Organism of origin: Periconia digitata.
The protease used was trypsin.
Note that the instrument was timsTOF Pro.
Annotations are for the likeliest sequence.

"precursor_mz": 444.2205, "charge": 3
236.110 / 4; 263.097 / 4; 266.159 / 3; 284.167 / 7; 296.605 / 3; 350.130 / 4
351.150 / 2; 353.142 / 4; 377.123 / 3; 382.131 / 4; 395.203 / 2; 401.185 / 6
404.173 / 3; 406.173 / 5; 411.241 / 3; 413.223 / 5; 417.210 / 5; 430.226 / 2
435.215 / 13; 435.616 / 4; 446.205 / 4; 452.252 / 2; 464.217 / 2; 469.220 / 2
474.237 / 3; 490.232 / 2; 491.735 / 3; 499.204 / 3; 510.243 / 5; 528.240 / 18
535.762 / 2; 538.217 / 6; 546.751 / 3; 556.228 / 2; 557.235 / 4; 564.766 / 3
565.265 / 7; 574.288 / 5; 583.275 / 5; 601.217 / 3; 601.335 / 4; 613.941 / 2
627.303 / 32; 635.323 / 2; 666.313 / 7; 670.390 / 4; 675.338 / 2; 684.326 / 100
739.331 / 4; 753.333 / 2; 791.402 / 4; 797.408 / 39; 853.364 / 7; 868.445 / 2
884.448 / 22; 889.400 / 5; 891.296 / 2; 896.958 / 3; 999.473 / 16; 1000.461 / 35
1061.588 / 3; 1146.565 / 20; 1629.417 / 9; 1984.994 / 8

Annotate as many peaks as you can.
284.167: y2
528.240: y4
627.303: y5
684.326: y6
797.408: y7
884.448: y8
999.473: y9
1146.565: y10
266.159: y2-H2O
395.203: y3-H2O
666.313: y6-H2O
491.735: y9-NH3++
564.766: y10-H2O++
565.265: y10-NH3++
350.130: internal FDS
382.131: internal DEH

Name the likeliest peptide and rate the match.
1. ALFDSLGVDEHK, probability 99%

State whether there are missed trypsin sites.
Zero.

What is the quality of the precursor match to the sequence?
With a calculated m/z of 444.2261, the error comes to -12.6 ppm.

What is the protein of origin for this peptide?
N-acetyltransferase domain-containing protein (PDIGIT_LOCUS4919, A0A9W4UBH5), residues 111 to 122.

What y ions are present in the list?
y2, y4, y5, y6, y7, y8, y9 and y10.